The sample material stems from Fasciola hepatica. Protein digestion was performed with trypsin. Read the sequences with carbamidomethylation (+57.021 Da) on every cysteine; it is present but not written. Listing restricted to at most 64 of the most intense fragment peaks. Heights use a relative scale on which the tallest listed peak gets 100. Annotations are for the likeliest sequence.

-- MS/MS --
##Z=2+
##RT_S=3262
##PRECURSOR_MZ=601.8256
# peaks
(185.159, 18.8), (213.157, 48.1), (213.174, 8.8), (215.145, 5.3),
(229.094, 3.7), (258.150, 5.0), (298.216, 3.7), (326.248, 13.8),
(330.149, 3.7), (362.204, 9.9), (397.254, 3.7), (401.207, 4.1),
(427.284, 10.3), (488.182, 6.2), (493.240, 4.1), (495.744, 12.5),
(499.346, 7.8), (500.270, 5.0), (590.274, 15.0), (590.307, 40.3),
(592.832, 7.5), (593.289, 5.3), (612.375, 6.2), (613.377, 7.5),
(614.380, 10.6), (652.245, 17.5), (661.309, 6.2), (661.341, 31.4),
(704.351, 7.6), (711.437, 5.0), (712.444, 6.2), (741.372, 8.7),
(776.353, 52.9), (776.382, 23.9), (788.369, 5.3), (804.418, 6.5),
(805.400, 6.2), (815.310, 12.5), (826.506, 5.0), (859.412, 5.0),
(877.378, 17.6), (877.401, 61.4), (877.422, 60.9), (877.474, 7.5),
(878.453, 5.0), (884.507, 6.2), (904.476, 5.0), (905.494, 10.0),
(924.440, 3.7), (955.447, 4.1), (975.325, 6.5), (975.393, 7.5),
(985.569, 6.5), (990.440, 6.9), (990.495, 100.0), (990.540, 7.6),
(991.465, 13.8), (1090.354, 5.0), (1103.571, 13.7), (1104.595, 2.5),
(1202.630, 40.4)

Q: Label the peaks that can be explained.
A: 362.204 [y3] | 493.240 [y4] | 590.307 [y5] | 661.341 [y6] | 776.353 [y7] | 877.401 [y8] | 990.495 [y9] | 495.744 [y9 2+] | 1103.571 [y10] | 213.157 [b2] | 326.248 [b3] | 427.284 [b4] | 258.150 [y2-NH3] | 859.412 [y8-H2O] | 592.832 [precursor-H2O 2+] | 1202.630 [precursor]

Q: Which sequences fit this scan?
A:
  VLITDAPMSQK | 99%